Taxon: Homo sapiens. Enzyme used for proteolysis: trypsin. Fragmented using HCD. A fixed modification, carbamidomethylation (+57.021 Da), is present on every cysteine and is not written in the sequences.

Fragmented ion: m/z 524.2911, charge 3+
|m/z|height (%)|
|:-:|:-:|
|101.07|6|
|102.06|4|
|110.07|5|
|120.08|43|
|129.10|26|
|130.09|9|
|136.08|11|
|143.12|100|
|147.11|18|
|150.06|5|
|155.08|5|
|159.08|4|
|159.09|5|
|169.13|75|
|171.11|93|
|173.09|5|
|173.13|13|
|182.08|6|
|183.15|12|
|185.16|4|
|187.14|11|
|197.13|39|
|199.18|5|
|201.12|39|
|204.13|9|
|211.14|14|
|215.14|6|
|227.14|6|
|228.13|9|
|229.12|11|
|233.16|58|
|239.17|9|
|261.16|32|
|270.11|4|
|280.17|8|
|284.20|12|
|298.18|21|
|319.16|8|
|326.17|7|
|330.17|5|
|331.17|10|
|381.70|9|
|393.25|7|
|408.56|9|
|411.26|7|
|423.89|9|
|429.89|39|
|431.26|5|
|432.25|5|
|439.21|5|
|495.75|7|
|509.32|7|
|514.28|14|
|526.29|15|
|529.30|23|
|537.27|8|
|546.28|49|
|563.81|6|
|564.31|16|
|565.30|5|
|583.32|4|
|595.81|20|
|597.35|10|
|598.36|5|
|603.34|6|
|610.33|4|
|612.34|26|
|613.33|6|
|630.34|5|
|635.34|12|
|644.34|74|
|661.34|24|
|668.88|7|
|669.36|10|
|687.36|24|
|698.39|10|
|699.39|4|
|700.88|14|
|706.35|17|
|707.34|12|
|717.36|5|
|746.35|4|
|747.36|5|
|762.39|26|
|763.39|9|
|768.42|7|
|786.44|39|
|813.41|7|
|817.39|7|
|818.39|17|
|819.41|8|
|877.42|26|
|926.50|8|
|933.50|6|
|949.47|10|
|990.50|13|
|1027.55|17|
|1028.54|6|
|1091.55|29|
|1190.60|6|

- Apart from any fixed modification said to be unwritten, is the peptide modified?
  Yes, it carries oxidation on M11.

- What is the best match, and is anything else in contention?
  AVLPVTLDTPM[+15.9949]NRK
ID confidence: 0.85
Alternatives: AVLPVTLDTP[+15.9949]MNRK, probability 0.15
Positional isomers that this scan does not fully resolve.

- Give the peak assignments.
  129.10 is y1-H2O+, 130.09 is y1-NH3+, 143.12 is a2+, 147.11 is y1+, 171.11 is b2+, 280.17 is int. PVT-H2O, 284.20 is b3+, 298.18 is int. PVT, 330.17 is int. TLD, 331.17 is y5++, 381.70 is y6++, 411.26 is int. LPVT, 429.89 is y11+++, 439.21 is y7++, 495.75 is y8++, 514.28 is y9-CH4SO++, 537.27 is y9-H2O++, 546.28 is y9++, 563.81 is y10-CH4SO++, 595.81 is y10++, 597.35 is y5-CH4SO+, 612.34 is y11-CH4SO++, 635.34 is y11-H2O++, 644.34 is y11++, 661.34 is y5+, 668.88 is y12-CH4SO++, 698.39 is y6-CH4SO+, 700.88 is y12++, 762.39 is y6+, 877.42 is y7+, 926.50 is y8-CH4SO+, 990.50 is y8+, 1027.55 is y9-CH4SO+, 1091.55 is y9+, 1190.60 is y10+